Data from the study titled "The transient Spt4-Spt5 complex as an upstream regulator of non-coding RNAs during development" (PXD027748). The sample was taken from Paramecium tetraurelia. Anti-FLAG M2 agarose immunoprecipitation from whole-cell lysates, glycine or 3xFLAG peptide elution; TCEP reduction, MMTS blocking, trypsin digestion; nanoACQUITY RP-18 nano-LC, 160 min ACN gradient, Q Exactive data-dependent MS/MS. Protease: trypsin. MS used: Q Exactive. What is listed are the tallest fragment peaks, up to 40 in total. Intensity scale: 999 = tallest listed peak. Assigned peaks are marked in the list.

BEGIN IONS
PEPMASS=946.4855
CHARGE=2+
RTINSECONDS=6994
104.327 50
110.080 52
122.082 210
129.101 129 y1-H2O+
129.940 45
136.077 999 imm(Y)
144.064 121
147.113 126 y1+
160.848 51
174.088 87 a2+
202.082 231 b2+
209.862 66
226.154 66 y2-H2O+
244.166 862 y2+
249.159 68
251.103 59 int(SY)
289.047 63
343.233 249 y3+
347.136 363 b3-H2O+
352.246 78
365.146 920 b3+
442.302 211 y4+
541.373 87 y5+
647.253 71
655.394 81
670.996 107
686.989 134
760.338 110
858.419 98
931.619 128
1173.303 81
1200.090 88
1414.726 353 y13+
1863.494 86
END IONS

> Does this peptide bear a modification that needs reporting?
Modifications to report: none.

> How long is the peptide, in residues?
The peptide is 17 residues long.

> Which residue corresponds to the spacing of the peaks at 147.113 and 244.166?
Taking the difference yields 97.053, in agreement with proline (P), residue mass 97.053.

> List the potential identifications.
NSYIDSSEDLLNVVVPK (0.99)